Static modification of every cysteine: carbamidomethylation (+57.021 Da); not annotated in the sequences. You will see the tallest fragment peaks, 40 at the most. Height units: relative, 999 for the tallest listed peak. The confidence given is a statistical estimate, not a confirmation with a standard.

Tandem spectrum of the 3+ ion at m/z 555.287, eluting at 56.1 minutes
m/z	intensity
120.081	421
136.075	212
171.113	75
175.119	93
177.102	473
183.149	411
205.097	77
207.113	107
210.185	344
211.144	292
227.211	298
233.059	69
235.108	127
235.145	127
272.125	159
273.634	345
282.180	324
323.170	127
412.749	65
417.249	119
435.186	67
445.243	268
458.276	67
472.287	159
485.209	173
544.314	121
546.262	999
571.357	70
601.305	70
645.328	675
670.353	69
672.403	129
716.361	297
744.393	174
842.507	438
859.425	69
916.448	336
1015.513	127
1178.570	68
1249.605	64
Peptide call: GFPLAYVGDVVGT(-h2o)GSSR
Chance of being right: 0.35
Could also be: GFPLAYVGDVVGTGSS(-h2o)R (0.25); GFPLAYVGDVVGTGS(-h2o)SR (0.25)
Measured neutral mass: 1662.839 Da
Identified fragments, assuming the first: {"y6": 546.262, "y7": 645.328, "a2": 177.102, "immonium F": 120.081, "internal PL-CO": 183.149, "y6^2": 273.634, "y10": 916.448, "internal PLA": 282.180, "internal PL": 211.144, "internal PLAY": 445.243, "immonium Y": 136.075, "y8": 744.393, "internal VGD": 272.125, "y7^2": 323.170, "y11": 1015.513, "internal AY": 235.108, "internal PLAYV": 544.314, "internal AY-CO": 207.113, "y1": 175.119, "b2": 205.097, "y9": 859.425, "y12": 1178.570, "internal YVGD": 435.186, "y13": 1249.605}

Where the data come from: Protease for the digest: trypsin. Acquired on Q Exactive with HCD.